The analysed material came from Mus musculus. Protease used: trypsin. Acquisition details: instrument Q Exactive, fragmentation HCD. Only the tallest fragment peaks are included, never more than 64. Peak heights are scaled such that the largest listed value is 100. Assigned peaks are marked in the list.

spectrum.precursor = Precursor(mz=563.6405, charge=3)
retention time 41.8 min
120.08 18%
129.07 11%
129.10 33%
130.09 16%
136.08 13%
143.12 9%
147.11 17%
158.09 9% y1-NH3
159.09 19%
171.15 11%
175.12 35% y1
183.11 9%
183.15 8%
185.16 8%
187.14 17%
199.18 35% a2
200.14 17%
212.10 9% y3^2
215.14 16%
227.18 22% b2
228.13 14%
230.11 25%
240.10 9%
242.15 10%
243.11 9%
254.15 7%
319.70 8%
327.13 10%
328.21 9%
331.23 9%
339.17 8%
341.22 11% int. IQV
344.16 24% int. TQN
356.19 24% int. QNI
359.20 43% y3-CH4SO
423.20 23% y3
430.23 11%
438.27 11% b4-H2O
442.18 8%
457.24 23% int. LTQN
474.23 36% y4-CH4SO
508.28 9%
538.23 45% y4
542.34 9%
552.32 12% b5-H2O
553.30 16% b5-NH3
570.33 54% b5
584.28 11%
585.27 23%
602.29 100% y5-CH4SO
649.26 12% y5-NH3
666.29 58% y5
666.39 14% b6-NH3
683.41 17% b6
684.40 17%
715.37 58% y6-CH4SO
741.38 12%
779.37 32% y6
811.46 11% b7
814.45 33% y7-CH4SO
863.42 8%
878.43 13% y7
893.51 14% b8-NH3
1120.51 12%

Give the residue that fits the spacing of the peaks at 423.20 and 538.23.
The gap amounts to 115.03; the matching residue is aspartate (D) at residue mass 115.03.

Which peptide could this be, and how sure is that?
* ILTQNIQVIQDTM(+15.99)R (confident)

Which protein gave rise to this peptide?
LINE-1 retrotransposable element ORF1 protein (Lire1, P11260), residues 163 to 176 (not unique: other genes encoding it, 2).